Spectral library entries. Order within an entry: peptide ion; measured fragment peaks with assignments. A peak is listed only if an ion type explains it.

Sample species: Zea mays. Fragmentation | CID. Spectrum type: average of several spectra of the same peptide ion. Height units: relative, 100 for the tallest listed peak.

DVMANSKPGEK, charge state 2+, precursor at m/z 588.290
187.1033 (10%) (a2)
215.0996 (7%) (b2)
317.1192 (4%) (int(MAN))
330.1702 (4%) (int(NSK))
333.1710 (4%) (y3)
346.1346 (18%) (b3)
380.1996 (2%) (y7++)
404.1582 (4%) (int(MANS))
412.2080 (3%) (y4-H2O)
415.7126 (8%) (y8++)
416.2207 (6%) (y8++ isotope)
417.1694 (8%) (b4)
430.2224 (39%) (y4)
472.2237 (2%) (y9-H2O++)
472.7140 (3%) (y9-NH3++)
481.2356 (55%) (y9++)
530.7652 (5%) (y10++)
558.3141 (8%) (y5)
579.2753 (10%) (precursor-H2O++)
579.7703 (12%) (precursor-NH3++)
618.2474 (4%) (b6)
627.3329 (3%) (y6-H2O)
645.3449 (31%) (y6)
741.3814 (10%) (y7-H2O)
742.3669 (7%) (y7-NH3)
759.3853 (72%) (y7)
812.4147 (4%) (y8-H2O)
813.4018 (17%) (y8-NH3)
830.4230 (100%) (y8)
883.3660 (12%) (b9-NH3)
944.4310 (7%) (y9-NH3)
961.4641 (63%) (y9)
1029.4476 (6%) (b10)
Match confidence: firm

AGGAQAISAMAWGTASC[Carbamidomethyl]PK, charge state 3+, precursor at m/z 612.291
361.1455 (13%) (int(SAMA))
385.1779 (9%) (b5)
404.1905 (8%) (y3)
445.1921 (11%) (y8-NH3++)
456.2140 (14%) (b6)
491.2207 (14%) (y4)
541.3015 (14%) (a7)
562.2552 (23%) (y5)
569.2992 (17%) (b7)
628.3350 (5%) (a8)
638.3156 (10%) (b8-H2O)
656.3299 (11%) (b8)
657.3224 (6%) (b8 isotope)
663.3050 (28%) (y6)
702.3144 (18%) (y7-H2O)
709.3532 (22%) (b9-H2O)
720.3240 (100%) (y7)
727.3641 (32%) (b9)
858.4056 (16%) (b10)
906.4004 (37%) (y8)
911.4297 (8%) (b11-H2O)
929.4377 (15%) (b11)
959.4246 (7%) (y9-H2O)
977.4376 (18%) (y9)
Match confidence: firm

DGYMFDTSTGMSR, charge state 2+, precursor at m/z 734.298
262.1412 (7%) (y2)
295.1107 (7%) (int(YM))
336.1134 (54%) (b3)
337.1109 (6%) (b3 isotope)
450.2033 (9%) (y4)
467.1489 (21%) (b4)
533.2403 (6%) (y5-H2O)
551.2528 (29%) (y5)
586.2227 (13%) (a5)
614.2229 (17%) (b5)
638.2825 (30%) (y6)
648.2596 (6%) (y11++)
721.3075 (7%) (y7-H2O)
725.7821 (6%) (precursor-NH3++)
729.2338 (11%) (b6)
739.3273 (60%) (y7)
830.2939 (10%) (b7)
836.3419 (18%) (y8-H2O)
837.3179 (5%) (y8-NH3)
854.3543 (94%) (y8)
983.4082 (6%) (y9-H2O)
1001.4210 (100%) (y9)
1132.4642 (24%) (y10)
Match confidence: firm

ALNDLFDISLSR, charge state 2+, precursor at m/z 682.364
299.1643 (5%) (b3)
397.1656 (4%) (b4-NH3)
414.1917 (26%) (b4)
456.2341 (3%) (int(LNDL))
462.2623 (16%) (y4)
499.2752 (9%) (a5)
510.2467 (5%) (b5-NH3)
527.2753 (6%) (b5)
575.3418 (27%) (y5)
581.2850 (4%) (y10-H2O++)
690.3664 (52%) (y6)
772.3461 (4%) (b7-NH3)
820.4108 (2%) (y7-NH3)
837.4343 (100%) (y7)
950.5174 (28%) (y8)
1065.5425 (22%) (y9)
1179.5836 (19%) (y10)
Match confidence: firm